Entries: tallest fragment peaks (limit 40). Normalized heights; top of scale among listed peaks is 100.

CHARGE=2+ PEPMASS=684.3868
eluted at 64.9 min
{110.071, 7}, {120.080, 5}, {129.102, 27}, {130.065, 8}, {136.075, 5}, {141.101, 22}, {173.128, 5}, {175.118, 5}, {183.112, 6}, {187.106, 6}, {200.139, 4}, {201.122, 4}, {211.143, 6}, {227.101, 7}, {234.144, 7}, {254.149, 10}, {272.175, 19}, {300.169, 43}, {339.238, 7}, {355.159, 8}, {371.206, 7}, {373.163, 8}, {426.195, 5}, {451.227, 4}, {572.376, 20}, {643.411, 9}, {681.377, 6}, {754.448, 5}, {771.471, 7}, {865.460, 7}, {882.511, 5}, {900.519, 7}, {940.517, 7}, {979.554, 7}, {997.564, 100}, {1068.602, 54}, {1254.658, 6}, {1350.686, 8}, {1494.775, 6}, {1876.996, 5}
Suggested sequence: LWAPEQAPLKSK (confident, 99%)
Calculated mass: 1366.7609 Da; Error: -1.3 ppm; Share of listed intensity explained: 70%; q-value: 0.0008; Protein's organism: Mus musculus; Precursor neutral mass: 1366.759 Da; Order not shown by the fragments: L1-W2, P8-K10, S11-K12
Fragment matches: 234.144 -> y(2) +SK, 572.376 -> y(5) +PLK, 643.411 -> y(6) +A, 771.471 -> y(7) +Q, 900.519 -> y(8) +E, 997.564 -> y(9) +P, 1068.602 -> y(10) +A, 300.169 -> b(2) +LW, 371.206 -> b(3) +A, 129.102 -> y(1)-H2O, 754.448 -> y(7)-NH3, 979.554 -> y(9)-H2O, 272.175 -> a(2), 211.143 -> internal PL, 227.101 -> internal PE, 339.238 -> internal PLK, 355.159 -> internal PEQ, 426.195 -> internal APEQ

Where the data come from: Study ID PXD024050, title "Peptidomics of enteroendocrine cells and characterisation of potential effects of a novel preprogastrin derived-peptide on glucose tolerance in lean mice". In terms of species, the sample is from Mus musculus. The experiment did not involve protease digestion of the sample. Measurements were performed with Q Exactive as the instrument.